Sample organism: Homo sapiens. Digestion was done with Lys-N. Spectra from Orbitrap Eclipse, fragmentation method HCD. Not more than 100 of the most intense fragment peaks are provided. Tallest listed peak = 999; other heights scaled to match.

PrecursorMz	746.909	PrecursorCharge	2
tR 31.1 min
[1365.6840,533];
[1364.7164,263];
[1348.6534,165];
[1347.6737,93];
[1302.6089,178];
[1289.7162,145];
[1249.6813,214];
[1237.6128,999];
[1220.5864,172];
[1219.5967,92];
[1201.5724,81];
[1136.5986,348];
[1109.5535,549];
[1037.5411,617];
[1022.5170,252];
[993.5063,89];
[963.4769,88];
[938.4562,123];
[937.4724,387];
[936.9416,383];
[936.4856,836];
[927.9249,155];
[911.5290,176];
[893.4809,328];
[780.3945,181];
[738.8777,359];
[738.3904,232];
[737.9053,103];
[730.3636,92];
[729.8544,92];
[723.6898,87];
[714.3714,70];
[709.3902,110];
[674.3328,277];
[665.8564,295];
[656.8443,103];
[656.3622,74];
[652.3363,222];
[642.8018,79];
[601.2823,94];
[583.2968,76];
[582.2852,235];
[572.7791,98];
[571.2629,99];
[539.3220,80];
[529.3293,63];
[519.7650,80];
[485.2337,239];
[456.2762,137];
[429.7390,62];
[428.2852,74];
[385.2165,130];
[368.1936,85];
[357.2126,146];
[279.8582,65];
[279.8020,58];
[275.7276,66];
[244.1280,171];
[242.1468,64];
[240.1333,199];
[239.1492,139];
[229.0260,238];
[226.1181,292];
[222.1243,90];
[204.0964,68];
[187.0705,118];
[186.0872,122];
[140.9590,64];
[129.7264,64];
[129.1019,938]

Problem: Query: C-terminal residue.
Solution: It is glycine (G).

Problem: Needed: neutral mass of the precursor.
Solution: It is 1491.803 Da, since (m/z − 1.00728) × 2 gives that value.

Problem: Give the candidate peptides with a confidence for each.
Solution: KN(+0.98)IVTPRTPPPSQG, 0.99

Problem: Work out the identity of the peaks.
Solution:
| m/z | ion |
|---|---|
| 204.0964 | y2 |
| 485.2337 | y5 |
| 582.2852 | y6 |
| 936.4856 | y9 |
| 1037.5411 | y10 |
| 1136.5986 | y11 |
| 1249.6813 | y12 |
| 1364.7164 | y13 |
| 244.1280 | b2 |
| 357.2126 | b3 |
| 456.2762 | b4 |
| 911.5290 | b8 |
| 1289.7162 | b12 |
| 709.3902 | b13++ |
| 186.0872 | y2-H2O |
| 187.0705 | y2-NH3 |
| 1347.6737 | y13-NH3 |
| 226.1181 | b2-H2O |
| 539.3220 | b5-H2O |
| 428.2852 | a4 |
| 737.9053 | prec-H2O++ |
| 738.3904 | prec-NH3++ |